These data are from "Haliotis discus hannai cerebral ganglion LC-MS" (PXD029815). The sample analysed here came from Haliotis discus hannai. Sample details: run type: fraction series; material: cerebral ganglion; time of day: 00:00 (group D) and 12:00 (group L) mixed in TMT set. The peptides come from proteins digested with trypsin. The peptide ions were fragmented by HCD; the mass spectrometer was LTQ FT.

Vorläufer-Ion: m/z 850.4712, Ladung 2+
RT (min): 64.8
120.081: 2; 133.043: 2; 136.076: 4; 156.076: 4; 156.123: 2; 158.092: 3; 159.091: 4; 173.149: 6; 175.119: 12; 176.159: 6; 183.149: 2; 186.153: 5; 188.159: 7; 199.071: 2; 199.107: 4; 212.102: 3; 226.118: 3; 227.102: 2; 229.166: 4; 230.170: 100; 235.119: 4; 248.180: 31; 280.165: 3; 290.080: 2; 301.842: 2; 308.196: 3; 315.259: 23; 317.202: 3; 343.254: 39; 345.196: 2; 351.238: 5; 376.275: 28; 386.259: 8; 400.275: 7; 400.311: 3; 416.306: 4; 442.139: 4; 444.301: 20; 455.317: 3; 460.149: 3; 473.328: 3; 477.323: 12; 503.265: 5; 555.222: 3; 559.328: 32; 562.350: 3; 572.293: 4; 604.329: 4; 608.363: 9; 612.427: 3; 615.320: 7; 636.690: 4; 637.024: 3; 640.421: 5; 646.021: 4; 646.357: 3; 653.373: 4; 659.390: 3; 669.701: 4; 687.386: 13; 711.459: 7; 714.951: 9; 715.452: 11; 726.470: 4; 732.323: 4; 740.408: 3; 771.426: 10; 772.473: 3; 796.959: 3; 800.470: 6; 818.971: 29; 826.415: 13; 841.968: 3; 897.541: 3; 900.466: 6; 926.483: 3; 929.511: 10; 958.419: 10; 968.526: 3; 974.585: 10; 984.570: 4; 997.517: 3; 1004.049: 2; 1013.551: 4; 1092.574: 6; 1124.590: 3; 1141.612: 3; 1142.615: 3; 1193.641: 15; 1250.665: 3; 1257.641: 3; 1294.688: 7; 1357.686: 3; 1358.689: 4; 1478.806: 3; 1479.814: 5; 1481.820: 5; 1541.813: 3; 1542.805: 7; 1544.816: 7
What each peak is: 376.275 is y1 +K(+229.16), 477.323 is y2 +T, 608.363 is y3 +M, 771.426 is y4 +Y, 900.466 is y5 +E, 1013.551 is y6 +L, 1141.612 is y7 +Q, 1357.686 is y9 +TD, 343.254 is b1 +(+229.16)-L, 444.301 is b2 +T, 559.328 is b3 +D, 687.386 is b4 +Q, 800.470 is b5 +L, 929.511 is b6 +E, 1092.574 is b7 +Y, 1124.590 is y7-17, 315.259 is a1, 416.306 is a2, 659.390 is a4, 772.473 is a5, 136.076 is immonium Y, 230.170 is tag ion, 1142.615 is y7 M+1, 1358.689 is y9 M+1
Sequence: (+229.16)-LTDQLEYMTK(+229.16) (confidence 99%)
Formula: C70[13C]8H128N14[15N]2O23S; Backbone bonds with an ion: 9 of 9; Specificity: one end was not made by the enzyme